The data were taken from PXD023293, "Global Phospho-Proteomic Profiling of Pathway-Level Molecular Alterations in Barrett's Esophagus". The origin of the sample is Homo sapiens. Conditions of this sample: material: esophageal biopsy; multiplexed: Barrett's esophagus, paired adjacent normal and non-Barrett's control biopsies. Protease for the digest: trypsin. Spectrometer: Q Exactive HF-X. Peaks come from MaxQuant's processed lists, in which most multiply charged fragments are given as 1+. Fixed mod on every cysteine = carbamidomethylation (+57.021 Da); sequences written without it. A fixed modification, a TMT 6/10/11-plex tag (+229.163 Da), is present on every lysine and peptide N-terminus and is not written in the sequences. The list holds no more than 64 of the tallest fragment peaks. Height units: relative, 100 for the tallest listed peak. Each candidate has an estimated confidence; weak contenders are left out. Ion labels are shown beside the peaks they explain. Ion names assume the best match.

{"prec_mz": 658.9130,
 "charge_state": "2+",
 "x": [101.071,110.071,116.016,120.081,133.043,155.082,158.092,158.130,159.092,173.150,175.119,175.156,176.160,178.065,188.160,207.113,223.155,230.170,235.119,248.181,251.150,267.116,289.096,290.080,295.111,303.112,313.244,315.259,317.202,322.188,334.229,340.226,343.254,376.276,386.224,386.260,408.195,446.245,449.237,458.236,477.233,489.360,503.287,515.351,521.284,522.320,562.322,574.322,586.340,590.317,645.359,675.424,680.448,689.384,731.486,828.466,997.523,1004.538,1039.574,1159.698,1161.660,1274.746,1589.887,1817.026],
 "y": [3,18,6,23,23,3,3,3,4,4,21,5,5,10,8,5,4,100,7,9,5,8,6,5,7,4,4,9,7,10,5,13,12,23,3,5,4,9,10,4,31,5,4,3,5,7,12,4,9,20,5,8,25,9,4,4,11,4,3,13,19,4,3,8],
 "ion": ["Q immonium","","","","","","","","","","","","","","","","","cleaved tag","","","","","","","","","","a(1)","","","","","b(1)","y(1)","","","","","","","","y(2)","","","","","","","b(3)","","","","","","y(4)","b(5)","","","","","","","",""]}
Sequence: LQDLELK
Confidence in the match: probable, 90%
Modifications: only the fixed ones; Chemical formula: C54[13C]8H107N11[15N]2O17; Error: -0.2 ppm; Intensity explained: 27%; Cleavages seen: 4 of 6; Order taken from the database: Q2-D3, L4-E5